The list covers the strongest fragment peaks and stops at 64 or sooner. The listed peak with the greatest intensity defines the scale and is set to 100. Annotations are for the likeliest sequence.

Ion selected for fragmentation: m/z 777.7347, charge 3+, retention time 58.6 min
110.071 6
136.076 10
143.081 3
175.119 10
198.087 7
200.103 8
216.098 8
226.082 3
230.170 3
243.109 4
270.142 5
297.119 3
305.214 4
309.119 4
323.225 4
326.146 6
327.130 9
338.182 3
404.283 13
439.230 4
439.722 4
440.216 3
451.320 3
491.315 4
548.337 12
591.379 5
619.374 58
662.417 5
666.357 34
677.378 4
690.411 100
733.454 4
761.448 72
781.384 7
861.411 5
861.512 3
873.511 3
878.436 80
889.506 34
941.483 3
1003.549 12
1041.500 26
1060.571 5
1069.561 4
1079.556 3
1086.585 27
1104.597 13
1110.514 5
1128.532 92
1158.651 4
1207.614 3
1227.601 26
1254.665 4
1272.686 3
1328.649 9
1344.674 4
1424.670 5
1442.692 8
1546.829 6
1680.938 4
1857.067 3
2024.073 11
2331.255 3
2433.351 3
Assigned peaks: y1 175.119; y2 338.182; y3 439.230; y5 666.357; y6 781.384; y7 878.436; y7(2+) 439.722; y8 1041.500; y9 1128.532; y10 1227.601; y11 1328.649; y12 1442.692; b1 404.283; b2 491.315; b3 548.337; b4 619.374; b5 690.411; b6 761.448; b7 889.506; b8 1003.549; b9 1104.597; y7-NH3 861.411; y9-H2O 1110.514; y12-H2O 1424.670; b9-H2O 1086.585; b11-H2O 1272.686; a4 591.379; a5 662.417; a6 733.454; a7 861.512; int(AA) 143.081; int(NT-H2O) 198.087; int(AQ) 200.103; int(NT) 216.098; int(QN) 243.109; int(PDN) 327.130; int(PDNL) 440.216; immonium Y 136.076; intact tag 305.214
First choice: (tmtpro)-VSGAAAQNTVSYPDNLTYR
Confidence: 0.99
Close rivals: none found
Precursor mass error: -0.2 ppm; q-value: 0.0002

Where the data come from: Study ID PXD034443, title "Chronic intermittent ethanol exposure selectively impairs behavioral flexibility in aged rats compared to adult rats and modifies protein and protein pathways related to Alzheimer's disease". Material from Rattus norvegicus was analysed. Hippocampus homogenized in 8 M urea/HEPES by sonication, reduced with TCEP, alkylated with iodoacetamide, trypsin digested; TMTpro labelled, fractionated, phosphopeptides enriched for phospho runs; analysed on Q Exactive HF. The sample: material: hippocampus; time: young adult (8 weeks old at start); tmt mix: ethanol gavage and water gavage rats; fraction: 22. Protein digestion was performed with trypsin. Instrument = Q Exactive HF.